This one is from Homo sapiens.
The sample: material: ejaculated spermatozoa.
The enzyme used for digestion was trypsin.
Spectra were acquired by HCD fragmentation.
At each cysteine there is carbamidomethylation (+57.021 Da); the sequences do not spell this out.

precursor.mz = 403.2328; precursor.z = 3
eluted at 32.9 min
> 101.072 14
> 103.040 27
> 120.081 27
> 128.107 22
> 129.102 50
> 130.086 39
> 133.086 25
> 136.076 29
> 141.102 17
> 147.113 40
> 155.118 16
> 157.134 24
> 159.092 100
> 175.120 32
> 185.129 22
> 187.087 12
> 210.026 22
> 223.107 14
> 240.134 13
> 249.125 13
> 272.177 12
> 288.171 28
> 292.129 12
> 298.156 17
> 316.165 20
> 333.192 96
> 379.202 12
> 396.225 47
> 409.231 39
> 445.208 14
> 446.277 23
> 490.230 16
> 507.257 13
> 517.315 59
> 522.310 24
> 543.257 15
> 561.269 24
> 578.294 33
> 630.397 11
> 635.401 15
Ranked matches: {"KSYQALALWK": "firm"}
PTMs: none | Molecular formula: C58H90N14O14 | Monoisotopic mass: 1206.6761 Da | Precursor mass error: +0.4 ppm | Backbone bonds with an ion: 7 of 9 | Source protein: Nuclear pore complex protein Nup155 (NUP155, O75694) | Observed mass: 1206.677 Da | Residues the ladder does not order: K1-Y3
What each peak is:
y1 +K	147.113
y2 +W	333.192
y3 +L	446.277
y4 +A	517.315
y5 +L	630.397
b3 +KSY	379.202
b4 +Q	507.257
b5 +A	578.294
y1-H2O	129.102
y1-NH3	130.086
y2-NH3	316.165
b4-NH3	490.230
b5-NH3	561.269
internal AL-CO	157.134
internal AL	185.129
internal YQ	292.129
immonium Q	101.072
immonium Y	136.076
immonium W	159.092